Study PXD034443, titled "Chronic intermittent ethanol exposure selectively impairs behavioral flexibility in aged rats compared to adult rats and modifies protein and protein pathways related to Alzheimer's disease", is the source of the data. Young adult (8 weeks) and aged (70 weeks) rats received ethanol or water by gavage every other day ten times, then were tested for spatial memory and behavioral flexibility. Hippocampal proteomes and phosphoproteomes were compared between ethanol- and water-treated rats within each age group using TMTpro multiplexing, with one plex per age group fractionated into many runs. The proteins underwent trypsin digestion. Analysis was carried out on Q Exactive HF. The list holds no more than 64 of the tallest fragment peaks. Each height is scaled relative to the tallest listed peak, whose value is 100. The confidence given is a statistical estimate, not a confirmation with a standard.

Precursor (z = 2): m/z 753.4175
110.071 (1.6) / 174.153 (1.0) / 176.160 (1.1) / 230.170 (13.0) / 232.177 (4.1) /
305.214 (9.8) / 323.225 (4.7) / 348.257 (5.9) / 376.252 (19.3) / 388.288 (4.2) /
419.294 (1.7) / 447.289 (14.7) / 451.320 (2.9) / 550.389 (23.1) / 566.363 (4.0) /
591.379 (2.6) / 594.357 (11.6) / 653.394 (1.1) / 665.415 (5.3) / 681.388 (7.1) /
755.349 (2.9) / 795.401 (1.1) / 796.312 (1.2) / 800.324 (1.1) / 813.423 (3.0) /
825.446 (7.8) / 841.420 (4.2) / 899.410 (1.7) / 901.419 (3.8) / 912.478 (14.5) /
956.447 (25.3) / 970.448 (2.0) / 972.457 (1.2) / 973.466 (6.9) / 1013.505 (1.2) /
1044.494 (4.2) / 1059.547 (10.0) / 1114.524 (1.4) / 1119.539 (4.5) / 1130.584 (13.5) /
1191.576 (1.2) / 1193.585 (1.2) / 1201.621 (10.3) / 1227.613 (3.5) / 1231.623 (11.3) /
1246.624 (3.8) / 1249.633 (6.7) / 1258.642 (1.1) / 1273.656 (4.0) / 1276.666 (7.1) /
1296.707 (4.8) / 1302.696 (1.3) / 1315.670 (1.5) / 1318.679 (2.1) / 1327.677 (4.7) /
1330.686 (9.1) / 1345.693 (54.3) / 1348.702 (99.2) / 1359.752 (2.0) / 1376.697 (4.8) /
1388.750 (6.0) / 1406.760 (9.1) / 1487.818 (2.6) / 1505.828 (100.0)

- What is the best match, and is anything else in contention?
  (+304.21)-AAFSC(+57.02)DK(+304.21)V
Probability: 0.99

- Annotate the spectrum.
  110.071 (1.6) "unknown" / 174.153 (1.0) "unknown" / 176.160 (1.1) "unknown" / 230.170 (13.0) "unknown" / 232.177 (4.1) "unknown" /
305.214 (9.8) "whole tag" / 323.225 (4.7) "unknown" / 348.257 (5.9) "a1" / 376.252 (19.3) "b1" / 388.288 (4.2) "unknown" /
419.294 (1.7) "a2" / 447.289 (14.7) "b2" / 451.320 (2.9) "unknown" / 550.389 (23.1) "y2" / 566.363 (4.0) "a3" /
591.379 (2.6) "unknown" / 594.357 (11.6) "b3" / 653.394 (1.1) "a4" / 665.415 (5.3) "y3" / 681.388 (7.1) "b4" /
755.349 (2.9) "unknown" / 795.401 (1.1) "internal-SC(+57.02)DK(+304.21)" / 796.312 (1.2) "unknown" / 800.324 (1.1) "unknown" / 813.423 (3.0) "a5" /
825.446 (7.8) "y4" / 841.420 (4.2) "b5" / 899.410 (1.7) "unknown" / 901.419 (3.8) "unknown" / 912.478 (14.5) "y5" /
956.447 (25.3) "b6" / 970.448 (2.0) "unknown" / 972.457 (1.2) "unknown" / 973.466 (6.9) "unknown" / 1013.505 (1.2) "unknown" /
1044.494 (4.2) "unknown" / 1059.547 (10.0) "y6" / 1114.524 (1.4) "unknown" / 1119.539 (4.5) "unknown" / 1130.584 (13.5) "y7" /
1191.576 (1.2) "unknown" / 1193.585 (1.2) "unknown" / 1201.621 (10.3) "unknown" / 1227.613 (3.5) "unknown" / 1231.623 (11.3) "unknown" /
1246.624 (3.8) "unknown" / 1249.633 (6.7) "unknown" / 1258.642 (1.1) "unknown" / 1273.656 (4.0) "unknown" / 1276.666 (7.1) "unknown" /
1296.707 (4.8) "unknown" / 1302.696 (1.3) "unknown" / 1315.670 (1.5) "unknown" / 1318.679 (2.1) "unknown" / 1327.677 (4.7) "unknown" /
1330.686 (9.1) "unknown" / 1345.693 (54.3) "unknown" / 1348.702 (99.2) "unknown" / 1359.752 (2.0) "unknown" / 1376.697 (4.8) "unknown" /
1388.750 (6.0) "b7" / 1406.760 (9.1) "unknown" / 1487.818 (2.6) "unknown" / 1505.828 (100.0) "p"

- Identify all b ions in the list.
  b1, b2, b3, b4, b5, b6 and b7.

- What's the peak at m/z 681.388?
  For m/z 681.388, the assignment is b4: the first 4 residues (AAFS), charge 1+.